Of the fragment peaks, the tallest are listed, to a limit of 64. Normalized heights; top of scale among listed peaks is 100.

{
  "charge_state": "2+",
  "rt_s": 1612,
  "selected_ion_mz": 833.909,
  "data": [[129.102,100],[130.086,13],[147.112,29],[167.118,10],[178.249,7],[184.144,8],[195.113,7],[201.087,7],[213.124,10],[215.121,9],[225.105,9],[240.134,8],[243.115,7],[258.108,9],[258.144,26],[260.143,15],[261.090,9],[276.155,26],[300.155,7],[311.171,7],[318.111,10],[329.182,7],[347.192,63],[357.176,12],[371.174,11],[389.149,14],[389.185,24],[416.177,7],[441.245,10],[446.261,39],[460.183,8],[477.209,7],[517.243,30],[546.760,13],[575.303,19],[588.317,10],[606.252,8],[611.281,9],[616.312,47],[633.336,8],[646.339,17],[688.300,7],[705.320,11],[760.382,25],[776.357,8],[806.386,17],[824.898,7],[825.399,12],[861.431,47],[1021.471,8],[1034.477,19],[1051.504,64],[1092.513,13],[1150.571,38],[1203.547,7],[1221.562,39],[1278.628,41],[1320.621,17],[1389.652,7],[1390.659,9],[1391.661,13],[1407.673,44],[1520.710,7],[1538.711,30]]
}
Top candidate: KMEGAVW[Trp->Kynurenin]TNAEVAEK (90%)
Theoretical neutral mass: 1665.8032 Da
Matched intensity: 89%
Cleavages seen: 13 of 14
Precursor neutral mass: 1665.803 Da
Interpreted peaks: 147.112 = y1, 276.155 = y2, 347.192 = y3, 446.261 = y4, 575.303 = y5, 646.339 = y6, 760.382 = y7, 861.431 = y8, 1051.504 = y9, 1150.571 = y10, 1278.628 = y12, 1407.673 = y13, 1538.711 = y14, 260.143 = b2, 389.185 = b3, 517.243 = b5, 616.312 = b6, 806.386 = b7, 1021.471 = b9, 1092.513 = b10, 546.760 = b10^2+, 1221.562 = b11, 611.281 = b11^2+, 1320.621 = b12, 1391.661 = b13, 1520.710 = b14, 129.102 = y1-H2O, 130.086 = y1-NH3, 258.144 = y2-H2O, 329.182 = y3-H2O, 1034.477 = y9-NH3, 1389.652 = y13-H2O, 1390.659 = y13-NH3, 243.115 = b2-NH3, 371.174 = b3-H2O, 1203.547 = b11-H2O, 588.317 = a6, 824.898 = precursor-H2O^2+, 825.399 = precursor-NH3^2+, 201.087 = internal-AE, 258.108 = internal-EGA, 261.090 = internal-ME, 300.155 = internal-AEV, 318.111 = internal-MEG, 357.176 = internal-EGAV, 389.149 = internal-MEGA, 416.177 = internal-TNAE, 477.209 = internal-W[Trp->Kynurenin]TNA

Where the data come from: Species of origin: Prevotella intermedia ATCC 25611 = DSM 20706. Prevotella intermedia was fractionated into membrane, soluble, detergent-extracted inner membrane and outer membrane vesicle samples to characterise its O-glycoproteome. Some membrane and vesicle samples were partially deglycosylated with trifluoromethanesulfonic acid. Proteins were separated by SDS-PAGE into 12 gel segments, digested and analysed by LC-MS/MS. Experimental condition: strain: ATCC 25611. Cleaved with trypsin. The instrument used was Orbitrap Fusion Lumos.